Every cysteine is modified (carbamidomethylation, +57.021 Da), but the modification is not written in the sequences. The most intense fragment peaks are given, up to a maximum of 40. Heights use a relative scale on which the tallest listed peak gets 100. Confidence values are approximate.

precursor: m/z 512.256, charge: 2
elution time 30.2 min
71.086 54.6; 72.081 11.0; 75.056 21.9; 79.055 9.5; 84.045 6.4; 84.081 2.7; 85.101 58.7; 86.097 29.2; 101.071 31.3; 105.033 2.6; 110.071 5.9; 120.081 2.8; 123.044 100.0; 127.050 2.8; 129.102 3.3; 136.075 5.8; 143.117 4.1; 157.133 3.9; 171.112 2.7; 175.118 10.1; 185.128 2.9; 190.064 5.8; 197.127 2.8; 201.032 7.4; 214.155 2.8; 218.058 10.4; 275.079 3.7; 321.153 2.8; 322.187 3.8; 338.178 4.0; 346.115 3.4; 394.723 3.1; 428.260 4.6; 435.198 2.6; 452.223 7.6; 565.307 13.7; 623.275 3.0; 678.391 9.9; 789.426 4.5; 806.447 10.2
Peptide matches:
- GCQIINYR 99%
Intensity explained: 33%
Bond coverage: 6 of 7
Protein: Clathrin heavy chain 1 (CLTC, Q00610)
Protein positions: 150-157
Species: Homo sapiens
What each peak is:
* 84.045 = imm Q-NH3
* 86.097 = imm L/I
* 101.071 = imm Q
* 136.075 = imm Y
* 175.118 = y1
* 190.064 = a2
* 218.058 = b2
* 321.153 = y2-NH3
* 338.178 = y2
* 346.115 = b3
* 435.198 = y3-NH3
* 452.223 = y3
* 565.307 = y4
* 678.391 = y5
* 789.426 = y6-NH3
* 806.447 = y6

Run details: The sample material stems from Homo sapiens. Conditions of this sample: material: brain-derived extracellular vesicles (prefrontal cortex, post-mortem); clinical group: non-demented control; extract: enriched-small extracellular vesicles; brain dissociation enzyme: collagenase. The sample was digested using trypsin. Spectra from Q Exactive, fragmentation method HCD.